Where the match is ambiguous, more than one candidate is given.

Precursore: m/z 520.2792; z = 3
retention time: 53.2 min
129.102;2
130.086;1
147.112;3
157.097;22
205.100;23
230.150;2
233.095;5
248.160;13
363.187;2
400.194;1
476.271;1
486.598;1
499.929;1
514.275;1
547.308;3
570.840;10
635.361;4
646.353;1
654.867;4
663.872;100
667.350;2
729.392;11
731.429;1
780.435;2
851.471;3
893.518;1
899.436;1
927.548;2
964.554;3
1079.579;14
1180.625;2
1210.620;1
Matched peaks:
mz,ion
147.112,y1
248.160,y2
363.187,y3
476.271,y4
547.308,y5
731.429,y7
927.548,y9
570.840,y11++
635.361,y12++
663.872,y13++
729.392,y14++
486.598,y14+++
233.095,b2
899.436,b9
129.102,y1-H2O
130.086,y1-NH3
230.150,y2-H2O
654.867,y13-H2O++
205.100,a2
514.275,precursor-H2O+++
400.194,internal GEGR
Proposed peptides:
- TMGEGRPVAIALDTK (0.99)
PTMs: none
Molecular formula: C66H115N19O22S
Calculated monoisotopic mass: 1557.8185 Da
Precursor error: -1.7 ppm
Explained intensity: 78%
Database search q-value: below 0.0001
Observed mass: 1557.816 Da

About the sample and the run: Organisms in this study: Yarrowia lipolytica and Rhodotorula toruloides. Sample conditions: strain: IFO0880; material: cells; method: label-free data-dependent acquisition, Orbitrap Fusion Lumos. Proteolysis was carried out with trypsin. Ions fragmented via HCD.